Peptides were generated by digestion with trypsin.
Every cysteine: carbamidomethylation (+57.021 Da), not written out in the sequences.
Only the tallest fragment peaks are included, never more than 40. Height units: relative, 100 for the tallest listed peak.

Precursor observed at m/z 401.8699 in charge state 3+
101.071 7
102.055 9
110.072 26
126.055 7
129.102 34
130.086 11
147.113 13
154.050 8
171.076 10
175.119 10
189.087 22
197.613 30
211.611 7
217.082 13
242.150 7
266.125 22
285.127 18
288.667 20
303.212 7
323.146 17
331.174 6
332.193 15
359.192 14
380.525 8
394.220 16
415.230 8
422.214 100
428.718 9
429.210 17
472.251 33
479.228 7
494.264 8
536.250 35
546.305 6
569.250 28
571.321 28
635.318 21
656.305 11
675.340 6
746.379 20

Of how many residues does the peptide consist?
The peptide has 10 residues.

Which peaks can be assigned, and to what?
147.113 is y1 +K, 303.212 is y2 +R, 546.305 is y4 +QD, 675.340 is y5 +E, 746.379 is y6 +A, 494.264 is y8 2+ +IQ, 217.082 is b2 +SE, 129.102 is y1-H2O, 130.086 is y1-NH3, 428.718 is y7-H2O 2+, 429.210 is y7-NH3 2+, 189.087 is a2, 101.071 is immonium Q, 102.055 is immonium E

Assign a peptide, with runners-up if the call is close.
SEIQAEQDRK, 0.99